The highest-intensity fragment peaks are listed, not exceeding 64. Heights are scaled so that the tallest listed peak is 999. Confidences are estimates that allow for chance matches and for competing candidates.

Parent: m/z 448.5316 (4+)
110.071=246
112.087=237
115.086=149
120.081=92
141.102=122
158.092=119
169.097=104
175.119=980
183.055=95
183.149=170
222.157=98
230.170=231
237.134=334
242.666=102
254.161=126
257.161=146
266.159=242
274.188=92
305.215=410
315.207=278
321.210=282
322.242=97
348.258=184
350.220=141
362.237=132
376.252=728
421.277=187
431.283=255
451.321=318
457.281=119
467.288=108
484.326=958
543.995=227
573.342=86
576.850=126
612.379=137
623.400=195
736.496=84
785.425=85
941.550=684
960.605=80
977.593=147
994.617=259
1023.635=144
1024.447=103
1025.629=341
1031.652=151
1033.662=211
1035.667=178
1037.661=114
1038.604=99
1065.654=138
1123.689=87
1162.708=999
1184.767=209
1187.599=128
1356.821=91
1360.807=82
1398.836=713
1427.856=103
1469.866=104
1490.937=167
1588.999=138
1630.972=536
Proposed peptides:
* [TMTpro]-APRPASGPIRPIVR - 99%
Chemical formula: C74[13C]7H140N24[15N]2O19 | Monoisotopic mass: 1790.0964 Da | Bonds covered: 9 of 13 | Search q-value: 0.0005 | From protein: Large ribosomal subunit protein eL13 (Rpl13, P47963) | Cleavage: one end was not made by the enzyme | Order not fixed by the main ion series: P2-R3, S6-G7, I9-R10, P11-I12
Peak assignments:
1162.71: y11
175.12: y1
484.33: y4
376.25: b1
1398.84: y13-NH3
941.55: b7
305.22: tag ion
315.21: b3++
994.62: y9
112.09: imm. R-NH3
623.40: y5-NH3
348.26: a1
977.59: y9-NH3
257.16: y2-NH3
1065.65: y10
612.38: b3-NH3
254.16: PR internal
141.10: PA-CO internal
158.09: y1-NH3
169.10: PA internal
242.67: y4++
1038.60: b8
274.19: y2
573.34: y11-NH3++

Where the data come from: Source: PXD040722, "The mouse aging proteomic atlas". Sample species: Mus musculus. Sample details: strain: C57BL/6J; genotype: wild type; mixed in run: ages 6, 15, 24 and 30 months. Cleaved with trypsin. Acquisition instrument: Orbitrap Fusion Lumos.